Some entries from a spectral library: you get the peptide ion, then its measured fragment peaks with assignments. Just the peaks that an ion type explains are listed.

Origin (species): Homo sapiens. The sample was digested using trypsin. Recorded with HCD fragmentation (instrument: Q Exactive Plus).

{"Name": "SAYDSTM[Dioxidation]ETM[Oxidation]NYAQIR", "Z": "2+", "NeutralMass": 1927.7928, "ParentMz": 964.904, "msms": [[1607.676,22,"y13"],[1543.660,16,"y13-CH4SO"],[1492.634,23,"y12"],[1428.639,18,"y12-CH4SO"],[1405.611,25,"y11"],[1304.558,28,"y10"],[1240.564,17,"y10-CH4SO"],[1141.531,25,"y9"],[1012.490,34,"y8"],[948.493,17,"y8-CH4SO"],[911.440,18,"y7"],[764.408,30,"y6"],[650.363,25,"y5"],[487.299,64,"y4"],[437.166,17,"b4"],[416.261,42,"y3"],[366.131,11,"YDS internal"],[350.132,8,"AYD internal"],[322.138,13,"b3"],[288.203,36,"y2"],[279.098,33,"YD internal"],[175.119,60,"y1"],[159.076,25,"b2"],[136.076,100,"Imm-Y"]]}
ID confidence: 0.90